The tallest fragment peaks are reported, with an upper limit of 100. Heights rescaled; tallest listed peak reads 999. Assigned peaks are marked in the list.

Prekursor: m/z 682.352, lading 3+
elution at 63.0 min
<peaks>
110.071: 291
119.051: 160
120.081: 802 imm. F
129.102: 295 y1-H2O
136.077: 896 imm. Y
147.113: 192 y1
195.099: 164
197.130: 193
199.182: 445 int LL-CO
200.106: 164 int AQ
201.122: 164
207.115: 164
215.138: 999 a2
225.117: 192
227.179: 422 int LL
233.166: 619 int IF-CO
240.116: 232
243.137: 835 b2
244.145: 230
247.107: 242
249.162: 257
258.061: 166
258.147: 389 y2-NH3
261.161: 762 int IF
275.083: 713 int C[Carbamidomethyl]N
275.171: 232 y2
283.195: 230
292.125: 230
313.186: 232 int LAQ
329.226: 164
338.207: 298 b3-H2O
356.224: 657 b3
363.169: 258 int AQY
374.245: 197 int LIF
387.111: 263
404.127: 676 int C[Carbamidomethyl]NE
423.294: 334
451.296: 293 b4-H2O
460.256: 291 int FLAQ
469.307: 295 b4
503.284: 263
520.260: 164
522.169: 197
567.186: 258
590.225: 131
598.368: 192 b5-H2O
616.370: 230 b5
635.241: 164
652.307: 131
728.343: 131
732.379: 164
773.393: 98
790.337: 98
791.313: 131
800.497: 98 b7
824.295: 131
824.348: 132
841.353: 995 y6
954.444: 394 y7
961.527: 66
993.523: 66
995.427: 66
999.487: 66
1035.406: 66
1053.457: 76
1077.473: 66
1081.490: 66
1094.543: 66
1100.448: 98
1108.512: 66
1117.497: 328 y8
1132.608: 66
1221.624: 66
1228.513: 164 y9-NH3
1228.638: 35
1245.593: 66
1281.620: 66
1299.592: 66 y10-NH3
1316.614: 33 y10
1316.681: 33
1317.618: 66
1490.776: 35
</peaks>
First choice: ELLIFLAQYLC[Carbamidomethyl]NEYQK
Match confidence: 99%
Mods: carbamidomethylation on C11 | Molecular formula: C95H145N21O27S | Calculated monoisotopic mass: 2044.0339 Da | Backbone bonds with an ion: 11 of 15 | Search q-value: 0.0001 | Neutral mass: 2044.034 Da | Order not shown by the fragments: E1-L2, C11-Y14

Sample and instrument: Material from Oryctolagus cuniculus cuniculus was analysed. Conditions of this sample: strain: paternal line R; material: spermatozoa. Peptides were generated by digestion with trypsin. Source instrument: TripleTOF 5600.